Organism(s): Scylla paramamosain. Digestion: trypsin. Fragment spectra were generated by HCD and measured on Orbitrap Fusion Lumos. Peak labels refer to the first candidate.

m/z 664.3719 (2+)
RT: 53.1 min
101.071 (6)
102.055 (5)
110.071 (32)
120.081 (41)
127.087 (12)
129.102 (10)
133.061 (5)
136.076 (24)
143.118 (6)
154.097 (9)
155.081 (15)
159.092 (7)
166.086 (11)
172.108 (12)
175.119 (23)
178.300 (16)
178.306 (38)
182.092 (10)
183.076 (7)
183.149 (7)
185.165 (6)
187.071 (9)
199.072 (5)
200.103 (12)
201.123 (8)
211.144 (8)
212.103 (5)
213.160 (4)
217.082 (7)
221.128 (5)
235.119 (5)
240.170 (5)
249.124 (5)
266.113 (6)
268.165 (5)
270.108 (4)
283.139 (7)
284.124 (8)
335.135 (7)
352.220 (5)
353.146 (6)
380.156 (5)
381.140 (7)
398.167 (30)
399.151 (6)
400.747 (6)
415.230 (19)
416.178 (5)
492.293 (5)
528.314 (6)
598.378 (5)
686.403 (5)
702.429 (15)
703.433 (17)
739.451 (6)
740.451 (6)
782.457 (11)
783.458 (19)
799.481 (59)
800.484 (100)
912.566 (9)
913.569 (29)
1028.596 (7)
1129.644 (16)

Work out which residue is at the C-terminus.
Arginine, i.e. R.

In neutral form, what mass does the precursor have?
1326.729 Da, found by subtracting 1.00728 from the m/z and multiplying the difference by 2.

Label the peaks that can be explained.
175.119 y1+ +R, 492.293 y4+ +GFL, 702.429 y6+ +PL, 799.481 y7+ +P, 912.566 y8+ +I, 200.103 b2+ +QA, 416.178 b4+ +TD, 782.457 y7-NH3+, 182.092 b2-H2O+, 183.076 b2-NH3+, 283.139 b3-H2O+, 284.124 b3-NH3+, 398.167 b4-H2O+, 399.151 b4-NH3+, 101.071 a1+, 172.108 a2+, 268.165 PLG internal, 415.230 PLGF internal, 528.314 PLGFL internal, 120.081 imm. F

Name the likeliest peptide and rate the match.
{"QATDIPPLGFLR": "99%"}

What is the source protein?
Alpha-mannosidase (O3P69_014505, A0AAW0TCB6), residues 549 to 560.

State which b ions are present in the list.
b2 and b4.

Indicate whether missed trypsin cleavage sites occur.
No missed cleavages.

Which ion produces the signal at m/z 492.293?
The peak at m/z 492.293 is y4+: the last 4 residues (GFLR), charge 1+.